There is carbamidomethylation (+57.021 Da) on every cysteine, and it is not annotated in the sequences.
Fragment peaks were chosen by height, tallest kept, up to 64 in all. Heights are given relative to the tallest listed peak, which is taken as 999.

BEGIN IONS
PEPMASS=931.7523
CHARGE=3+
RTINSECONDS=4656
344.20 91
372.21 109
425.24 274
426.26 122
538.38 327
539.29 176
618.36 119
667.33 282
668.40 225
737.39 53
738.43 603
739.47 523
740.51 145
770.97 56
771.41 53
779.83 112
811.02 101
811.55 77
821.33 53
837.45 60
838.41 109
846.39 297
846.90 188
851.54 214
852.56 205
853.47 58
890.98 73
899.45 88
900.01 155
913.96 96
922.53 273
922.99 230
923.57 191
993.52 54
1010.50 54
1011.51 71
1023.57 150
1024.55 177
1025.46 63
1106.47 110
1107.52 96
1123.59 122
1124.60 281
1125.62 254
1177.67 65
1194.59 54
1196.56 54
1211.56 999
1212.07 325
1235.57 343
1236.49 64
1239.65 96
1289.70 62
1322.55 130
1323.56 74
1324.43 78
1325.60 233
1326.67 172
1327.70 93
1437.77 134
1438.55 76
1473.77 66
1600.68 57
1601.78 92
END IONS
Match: NTGVPVQGLHDPANASPDEDQMDMVR
Estimated confidence: fairly confident, 90%
Chemical formula: C114H181N35O43S2; Calculated mass: 2792.2494 Da; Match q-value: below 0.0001; Source protein: Uncharacterized protein (AB1Y20_001288, A0AB34KBL9); Protein positions: 25-50; Organism: Prymnesium parvum; Observed mass: 2792.235 Da
Matched peaks: 1211.56 is y22++, 1235.57 is y10, 1023.57 is y8, 1322.55 is y11, 618.36 is y10++, 779.83 is b16++, 372.21 is b4, 838.41 is y15++ or a9, 344.20 is a4, 1323.56 is y11 isotope, 1236.49 is y10 isotope, 1289.70 is y24++, 770.97 is b16-H2O++

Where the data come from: Source species: Prymnesium parvum. Experimental condition: strain: 12B1; material: lyophilized cell pellet; extract: tryptic peptides (urea/SDS lysate). Digestion protease: trypsin. Spectra from Orbitrap Fusion, fragmentation method CID. Fragment tolerance: 0.5 m/z.